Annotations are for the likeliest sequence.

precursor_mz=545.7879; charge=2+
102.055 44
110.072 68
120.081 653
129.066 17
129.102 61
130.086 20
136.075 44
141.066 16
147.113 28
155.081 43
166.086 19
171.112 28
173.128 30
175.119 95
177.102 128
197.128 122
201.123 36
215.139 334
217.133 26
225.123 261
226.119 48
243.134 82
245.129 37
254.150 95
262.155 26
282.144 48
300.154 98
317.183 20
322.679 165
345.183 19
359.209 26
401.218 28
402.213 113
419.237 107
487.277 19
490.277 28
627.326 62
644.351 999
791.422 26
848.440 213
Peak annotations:
- 175.119: y1 +R
- 419.237: y3 +PF
- 490.277: y4 +A
- 644.351: y6 +PG
- 322.679: y6++
- 791.422: y7 +F
- 848.440: y8 +G
- 243.134: b2 +EL
- 300.154: b3 +G
- 402.213: y3-NH3
- 627.326: y6-NH3
- 225.123: b2-H2O
- 282.144: b3-H2O
- 102.055: a1
- 215.139: a2
- 129.066: internal GA
- 155.081: internal PG
- 171.112: internal LG
- 217.133: internal FP-CO
- 226.119: internal PGA
- 245.129: internal FP
- 120.081: imm(F)
Sequence: ELGFPGAPFR
Estimated confidence: very strong
Other candidates: none
Mods: none
Chemical formula: C52H75N13O13
Calculated mass: 1089.5607 Da
Precursor mass error: +0.5 ppm
Intensity explained: 81%
Bond coverage: 6 of 9
Observed mass: 1089.561 Da

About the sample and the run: Sample species: Drosophila melanogaster. The digesting enzyme was trypsin. Which instrument and fragmentation? Q Exactive and HCD.